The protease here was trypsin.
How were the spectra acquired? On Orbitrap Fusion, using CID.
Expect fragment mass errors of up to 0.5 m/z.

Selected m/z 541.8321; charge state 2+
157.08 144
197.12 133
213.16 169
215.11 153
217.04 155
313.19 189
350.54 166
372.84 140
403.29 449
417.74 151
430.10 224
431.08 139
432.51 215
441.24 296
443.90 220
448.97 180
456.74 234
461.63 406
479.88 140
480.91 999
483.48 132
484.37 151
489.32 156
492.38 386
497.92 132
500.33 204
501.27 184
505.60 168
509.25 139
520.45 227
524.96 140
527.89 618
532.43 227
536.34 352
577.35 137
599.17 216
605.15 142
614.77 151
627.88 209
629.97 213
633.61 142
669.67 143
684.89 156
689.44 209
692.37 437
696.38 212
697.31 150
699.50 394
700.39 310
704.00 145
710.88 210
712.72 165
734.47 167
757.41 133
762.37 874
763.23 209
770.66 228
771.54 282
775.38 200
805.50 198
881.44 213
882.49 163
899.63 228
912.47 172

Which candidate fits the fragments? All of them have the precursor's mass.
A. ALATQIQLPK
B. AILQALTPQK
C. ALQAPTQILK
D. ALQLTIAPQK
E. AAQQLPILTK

C, sequence ALQAPTQILK.

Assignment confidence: probable, 90%
Interpreted peaks: 699.50 -> y6+, 350.54 -> y6++, 770.66 -> y7+, 313.19 -> b3+, 483.48 -> y4-H2O+, 484.37 -> y4-NH3+, 805.50 -> b8-H2O+, 157.08 -> a2+